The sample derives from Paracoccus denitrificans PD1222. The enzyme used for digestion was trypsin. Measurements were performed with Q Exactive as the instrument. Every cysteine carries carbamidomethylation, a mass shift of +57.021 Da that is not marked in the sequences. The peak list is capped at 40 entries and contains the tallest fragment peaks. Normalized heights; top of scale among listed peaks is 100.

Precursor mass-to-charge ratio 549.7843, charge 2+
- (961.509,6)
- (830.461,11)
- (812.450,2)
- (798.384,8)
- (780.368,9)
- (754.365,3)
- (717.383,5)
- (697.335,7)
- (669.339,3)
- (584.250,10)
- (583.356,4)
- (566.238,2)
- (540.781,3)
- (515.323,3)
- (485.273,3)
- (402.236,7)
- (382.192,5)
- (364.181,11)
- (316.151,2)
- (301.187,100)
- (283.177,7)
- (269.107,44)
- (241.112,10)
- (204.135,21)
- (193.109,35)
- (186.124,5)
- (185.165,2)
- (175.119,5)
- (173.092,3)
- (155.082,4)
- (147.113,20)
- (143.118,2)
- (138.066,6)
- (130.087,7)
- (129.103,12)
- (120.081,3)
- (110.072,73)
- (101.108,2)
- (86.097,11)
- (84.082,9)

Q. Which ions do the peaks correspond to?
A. {"147.113": "y1", "204.135": "y2", "301.187": "y3", "402.236": "y4", "515.323": "y5", "717.383": "y7", "830.461": "y8", "961.509": "y9", "269.107": "b2", "382.192": "b3", "584.250": "b5", "697.335": "b6", "798.384": "b7", "129.103": "y1-H2O", "130.087": "y1-NH3", "186.124": "y2-H2O", "283.177": "y3-H2O", "812.450": "y8-H2O", "364.181": "b3-H2O", "566.238": "b5-H2O", "780.368": "b7-H2O", "241.112": "a2", "669.339": "a6", "540.781": "parent-H2O^2+", "155.082": "internal PG", "316.151": "internal LSD", "84.082": "K-NH3 immonium", "86.097": "L/I immonium", "101.108": "K immonium", "110.072": "H immonium"}

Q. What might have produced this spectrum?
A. HMLSDLTPGK
Confidence: confident, 99%

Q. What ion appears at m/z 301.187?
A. The ion observed at m/z 301.187 is y3. It represents the last 3 residues (PGK), charge 1+.